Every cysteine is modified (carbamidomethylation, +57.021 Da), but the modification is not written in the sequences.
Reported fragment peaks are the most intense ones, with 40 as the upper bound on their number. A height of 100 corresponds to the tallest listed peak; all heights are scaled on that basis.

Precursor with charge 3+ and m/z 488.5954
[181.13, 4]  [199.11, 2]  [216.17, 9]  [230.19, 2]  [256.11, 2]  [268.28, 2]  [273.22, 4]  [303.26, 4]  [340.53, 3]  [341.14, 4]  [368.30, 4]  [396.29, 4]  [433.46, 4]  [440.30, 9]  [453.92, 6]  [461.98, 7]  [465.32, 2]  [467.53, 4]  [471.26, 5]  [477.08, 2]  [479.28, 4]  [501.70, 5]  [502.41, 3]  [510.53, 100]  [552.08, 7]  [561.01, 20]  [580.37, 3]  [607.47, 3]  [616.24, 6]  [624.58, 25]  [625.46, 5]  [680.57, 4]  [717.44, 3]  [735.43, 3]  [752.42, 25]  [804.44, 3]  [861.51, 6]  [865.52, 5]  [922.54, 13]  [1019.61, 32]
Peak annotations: y10++ at 510.53; y10 at 1019.61; y6 or y13++ at 624.58; y7 at 752.42; y11++ at 561.01; y9 at 922.54; y4 at 440.30; b2 at 216.17; y9++ at 461.98; y8 at 865.52; b3 at 273.22; y8++ at 433.46; y3 at 303.26; y6-NH3 at 607.47; y7-NH3 at 735.43; b2-NH3 at 199.11
Proposed peptide: SQGATPGIQLAHAGR
P(correct): 99%
Molecular formula: C61H102N22O20; Calculated mass: 1462.7641 Da; Mass error: +0.2 ppm; Intensity explained: 74%; Bonds covered: 9 of 14; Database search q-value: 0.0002; Measured neutral mass: 1462.764 Da

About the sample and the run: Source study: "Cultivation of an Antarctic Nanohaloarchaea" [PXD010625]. Conditions of this sample: run type: fraction series; organism: Candidatus Nanohaloarchaeum antarcticus with Halorubrum lacusprofundi (enrichment co-culture); material: cells (whole cell protein extract); extract: SDS-PAGE gel slice, in-gel trypsin digest; fraction: gel slice below 52 kDa. Cleavage enzyme: trypsin. MS/MS acquired on Orbitrap Fusion Lumos. MS2 resolution: low (0.5 m/z tolerance).